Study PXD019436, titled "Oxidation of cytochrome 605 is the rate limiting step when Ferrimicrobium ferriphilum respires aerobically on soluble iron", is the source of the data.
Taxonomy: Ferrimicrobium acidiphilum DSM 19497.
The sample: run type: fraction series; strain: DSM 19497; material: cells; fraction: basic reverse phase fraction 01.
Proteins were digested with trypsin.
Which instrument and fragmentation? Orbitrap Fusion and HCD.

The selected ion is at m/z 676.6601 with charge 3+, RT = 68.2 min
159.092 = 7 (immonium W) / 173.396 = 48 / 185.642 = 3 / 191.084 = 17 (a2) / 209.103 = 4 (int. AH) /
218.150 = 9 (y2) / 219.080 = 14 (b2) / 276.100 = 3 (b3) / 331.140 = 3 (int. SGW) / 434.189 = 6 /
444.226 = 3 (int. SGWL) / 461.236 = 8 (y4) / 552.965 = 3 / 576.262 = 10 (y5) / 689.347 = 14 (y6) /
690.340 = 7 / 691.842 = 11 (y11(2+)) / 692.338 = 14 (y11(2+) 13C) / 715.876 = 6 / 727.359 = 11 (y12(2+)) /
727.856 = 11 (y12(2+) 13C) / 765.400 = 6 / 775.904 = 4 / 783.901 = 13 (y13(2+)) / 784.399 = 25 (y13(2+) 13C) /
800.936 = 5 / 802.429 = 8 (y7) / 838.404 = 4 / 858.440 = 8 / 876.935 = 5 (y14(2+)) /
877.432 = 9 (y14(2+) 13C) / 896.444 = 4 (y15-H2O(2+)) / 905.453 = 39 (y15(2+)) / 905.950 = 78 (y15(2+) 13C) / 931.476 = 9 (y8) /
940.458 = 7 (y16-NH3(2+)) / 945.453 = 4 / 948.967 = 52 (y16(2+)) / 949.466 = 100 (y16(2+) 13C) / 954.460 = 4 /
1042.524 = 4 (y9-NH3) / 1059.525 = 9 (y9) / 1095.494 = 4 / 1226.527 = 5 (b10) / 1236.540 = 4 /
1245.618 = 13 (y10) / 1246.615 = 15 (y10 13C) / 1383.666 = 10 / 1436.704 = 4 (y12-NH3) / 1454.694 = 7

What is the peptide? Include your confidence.
MSGWLAHWQELLDQDAK [99%]

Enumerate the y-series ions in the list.
y2, y4, y5, y6, y7, y8, y9, y10, y11, y12, y13, y14, y15 and y16.

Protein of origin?
Citrate synthase (aarA, A0A0D8FWD8), residues 384 to 400.